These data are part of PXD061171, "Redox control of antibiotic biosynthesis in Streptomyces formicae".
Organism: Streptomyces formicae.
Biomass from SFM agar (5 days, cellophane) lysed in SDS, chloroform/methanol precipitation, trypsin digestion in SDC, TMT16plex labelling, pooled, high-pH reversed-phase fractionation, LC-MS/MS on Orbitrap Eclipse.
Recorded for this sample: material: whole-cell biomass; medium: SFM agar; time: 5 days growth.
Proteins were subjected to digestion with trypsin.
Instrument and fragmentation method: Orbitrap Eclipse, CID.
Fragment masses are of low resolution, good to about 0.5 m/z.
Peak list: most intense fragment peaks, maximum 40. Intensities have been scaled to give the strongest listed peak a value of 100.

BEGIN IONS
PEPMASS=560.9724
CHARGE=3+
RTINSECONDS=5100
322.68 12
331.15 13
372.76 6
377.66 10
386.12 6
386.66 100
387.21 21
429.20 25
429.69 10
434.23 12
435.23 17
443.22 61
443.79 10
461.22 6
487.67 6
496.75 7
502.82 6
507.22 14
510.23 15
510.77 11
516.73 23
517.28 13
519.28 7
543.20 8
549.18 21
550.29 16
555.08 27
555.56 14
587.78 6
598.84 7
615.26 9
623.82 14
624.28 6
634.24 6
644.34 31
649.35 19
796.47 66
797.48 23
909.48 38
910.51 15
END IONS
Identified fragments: 322.68: b3++; 386.66: b4++; 434.23: b5-H2O++; 435.23: y3; 443.22: b5++; 507.22: b2; 510.23: y8-H2O++; 516.73: b6++; 519.28: y8++; 550.29: y4; 555.08: parent-H2O+++; 587.78: y9++; 615.26: b8-NH3++ or b8-H2O++; 623.82: b8++; 644.34: b3; 649.35: y5; 796.47: y6; 797.48: y6 isotope; 909.48: y7; 910.51: y7 isotope
Best match: [+304.2071]-SDHQIFVDLFR [high]
Intensity explained: 71%
Bond coverage: 7 of 10
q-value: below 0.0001
Species: Streptomyces formicae
Measured neutral mass: 1679.895 Da
Stretches of unproven order: S1-D2, L9-R11